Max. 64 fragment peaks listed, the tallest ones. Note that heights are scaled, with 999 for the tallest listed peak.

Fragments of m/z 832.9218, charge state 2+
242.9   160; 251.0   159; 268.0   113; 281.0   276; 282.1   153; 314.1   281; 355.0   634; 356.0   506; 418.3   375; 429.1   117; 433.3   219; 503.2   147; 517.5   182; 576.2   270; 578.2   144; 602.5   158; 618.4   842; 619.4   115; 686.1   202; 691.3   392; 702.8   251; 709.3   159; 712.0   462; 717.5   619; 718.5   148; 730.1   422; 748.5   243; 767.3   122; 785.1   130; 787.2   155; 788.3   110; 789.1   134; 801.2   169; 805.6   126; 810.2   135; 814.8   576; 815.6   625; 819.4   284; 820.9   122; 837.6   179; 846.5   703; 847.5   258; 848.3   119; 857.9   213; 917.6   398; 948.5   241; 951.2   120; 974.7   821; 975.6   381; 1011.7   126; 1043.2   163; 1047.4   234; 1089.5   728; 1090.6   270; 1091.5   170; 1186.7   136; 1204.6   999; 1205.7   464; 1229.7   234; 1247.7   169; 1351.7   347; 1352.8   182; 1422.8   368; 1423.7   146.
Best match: LEAFDN(deam)GAEVTVSALK (98%)
Theoretical neutral mass: 1663.8305 Da; Precursor error: -0.9 ppm; Share of listed intensity explained: 61%; Backbone bonds with an ion: 11 of 15; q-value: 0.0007; Order not shown by the fragments: L1-E2, S13-K16
What each peak is: [(314.1, "b3"), (418.3, "y4"), (433.3, "a4"), (517.5, "y5"), (576.2, "b5"), (618.4, "y6"), (619.4, "y6 isotope"), (691.3, "b6"), (712.0, "y14 2+"), (717.5, "y7"), (718.5, "y7 isotope"), (819.4, "b8"), (846.5, "y8"), (847.5, "y8 isotope"), (917.6, "y9"), (948.5, "b9"), (974.7, "y10"), (975.6, "y10 isotope"), (1047.4, "b10"), (1089.5, "y11"), (1090.6, "y11 isotope"), (1186.7, "y12-H2O"), (1204.6, "y12"), (1205.7, "y12 isotope"), (1229.7, "b12-H2O"), (1247.7, "b12"), (1351.7, "y13"), (1352.8, "y13 isotope"), (1422.8, "y14"), (1423.7, "y14 isotope")]

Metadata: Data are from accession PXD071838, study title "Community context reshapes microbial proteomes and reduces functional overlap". Proteolysis: trypsin. Which fragmentation method? CID. MS2 resolution: low (0.5 m/z tolerance).